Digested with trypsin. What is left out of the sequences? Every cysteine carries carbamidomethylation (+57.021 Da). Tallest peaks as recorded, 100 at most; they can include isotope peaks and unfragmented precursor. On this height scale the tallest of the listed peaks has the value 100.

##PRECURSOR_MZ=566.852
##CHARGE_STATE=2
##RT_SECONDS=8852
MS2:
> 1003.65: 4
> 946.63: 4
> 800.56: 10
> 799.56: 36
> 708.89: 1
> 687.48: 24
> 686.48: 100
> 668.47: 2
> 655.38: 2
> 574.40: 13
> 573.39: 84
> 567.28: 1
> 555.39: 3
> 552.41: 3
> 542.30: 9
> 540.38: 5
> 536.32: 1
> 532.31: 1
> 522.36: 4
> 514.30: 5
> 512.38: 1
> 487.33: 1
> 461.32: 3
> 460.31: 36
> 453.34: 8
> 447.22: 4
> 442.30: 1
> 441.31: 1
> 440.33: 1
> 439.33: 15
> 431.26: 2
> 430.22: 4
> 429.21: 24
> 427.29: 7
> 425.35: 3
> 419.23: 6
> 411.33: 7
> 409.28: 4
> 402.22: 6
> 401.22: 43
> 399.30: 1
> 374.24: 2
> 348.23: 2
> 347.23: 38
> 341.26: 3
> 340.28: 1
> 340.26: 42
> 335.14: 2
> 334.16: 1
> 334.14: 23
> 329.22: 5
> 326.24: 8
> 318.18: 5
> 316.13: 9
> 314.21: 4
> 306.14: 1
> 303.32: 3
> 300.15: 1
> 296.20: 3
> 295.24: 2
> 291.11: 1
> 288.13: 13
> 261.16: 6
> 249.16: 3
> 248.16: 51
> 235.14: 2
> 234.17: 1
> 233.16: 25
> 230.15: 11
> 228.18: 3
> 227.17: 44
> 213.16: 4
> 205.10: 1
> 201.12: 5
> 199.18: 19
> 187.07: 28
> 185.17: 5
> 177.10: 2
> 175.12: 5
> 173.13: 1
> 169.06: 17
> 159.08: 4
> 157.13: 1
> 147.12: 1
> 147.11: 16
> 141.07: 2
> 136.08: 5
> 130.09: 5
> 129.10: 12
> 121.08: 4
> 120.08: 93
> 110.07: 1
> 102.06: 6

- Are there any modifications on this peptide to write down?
  No, there is none to report.

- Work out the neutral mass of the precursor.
  A neutral mass of 1131.689 Da follows from (m/z − 1.00728) × 2.

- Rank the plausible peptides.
  #1 EGFILLLVTK [0.99]

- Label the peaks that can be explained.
  a1+ 102.06 | immonium F 120.08 | immonium F 13C 121.08 | y1-H2O+ 129.10 | y1-NH3+ 130.09 | y1+ 147.11 | a2+ 159.08 | b2-H2O+ 169.06 | internal VT-CO 173.13 | internal GF-CO 177.10 | internal LV-CO 185.17 | b2+ 187.07 | internal IL-CO 199.18 | internal VT 201.12 | internal GF 205.10 | internal LV 213.16 | internal IL 227.17 | internal IL 13C 228.18 | y2-H2O+ 230.15 | internal FI-CO 233.16 | internal FI-CO 13C 234.17 | y2+ 248.16 | y2+ 13C 249.16 | internal FI 261.16 | internal LVT-H2O 296.20 | a3+ 306.14 | internal LVT 314.21 | b3-H2O+ 316.13 | internal GFI 318.18 | internal LLV 326.24 | y3-H2O+ 329.22 | b3+ 334.14 | b3+ 13C 335.14 | internal ILL 340.26 | internal ILL 13C 341.26 | y3+ 347.23 | y3+ 13C 348.23 | internal FIL 374.24 | a4+ 419.23 | internal LLVT 427.29 | b4-H2O+ 429.21 | b4-H2O+ 13C 430.22 | internal GFIL 431.26 | internal LLLV 439.33 | internal LLLV 13C 440.33 | y4-H2O+ 442.30 | b4+ 447.22 | internal ILLL 453.34 | y4+ 460.31 | y4+ 13C 461.32 | internal FILL 487.33 | b5-H2O+ 542.30 | y5-H2O+ 555.39 | y5+ 573.39 | y5+ 13C 574.40 | b6-H2O+ 655.38 | y6-H2O+ 668.47 | y6+ 686.48 | y6+ 13C 687.48 | y7+ 799.56 | y7+ 13C 800.56 | y8+ 946.63 | y9+ 1003.65